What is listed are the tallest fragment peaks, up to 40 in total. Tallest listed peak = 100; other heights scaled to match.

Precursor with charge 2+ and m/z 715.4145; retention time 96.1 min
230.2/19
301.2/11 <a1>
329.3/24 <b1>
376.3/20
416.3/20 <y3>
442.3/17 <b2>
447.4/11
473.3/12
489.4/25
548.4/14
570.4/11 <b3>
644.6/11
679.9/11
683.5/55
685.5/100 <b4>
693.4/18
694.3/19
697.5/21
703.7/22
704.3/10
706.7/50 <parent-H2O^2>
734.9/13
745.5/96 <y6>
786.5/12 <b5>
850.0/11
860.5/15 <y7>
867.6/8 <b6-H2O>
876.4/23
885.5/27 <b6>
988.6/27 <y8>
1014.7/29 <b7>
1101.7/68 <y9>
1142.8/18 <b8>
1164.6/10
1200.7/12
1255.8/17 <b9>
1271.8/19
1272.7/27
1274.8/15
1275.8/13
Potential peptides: {"(+229.16)-VLQDTVEQLR": "99%"}
Modified residues: a TMT 6/10/11-plex tag on the N-terminus
Monoisotopic mass: 1428.8139 Da
Error: +0.4 ppm
Explained intensity: 57%
Bonds covered: 9 of 9
From protein: Methionine--tRNA ligase, cytoplasmic (MARS1, P56192)
Protein's organism: Homo sapiens
Peptide ends: one end was not made by the enzyme

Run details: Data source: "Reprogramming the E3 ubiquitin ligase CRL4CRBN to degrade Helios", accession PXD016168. The sample was sourced from Homo sapiens. Conditions of this sample: run type: fraction series; strain: Jurkat; material: cells; health: T-cell acute lymphoblastic leukemia cell line; time: 4 hours; tmt channels: vehicle (DMSO) x3, ALV1 1 µM, ALV2 1 µM; fraction: 16. Proteolysis: trypsin. Data were collected with CID fragmentation on Orbitrap Fusion Lumos. The fragment scans are low resolution (about ±0.5 m/z).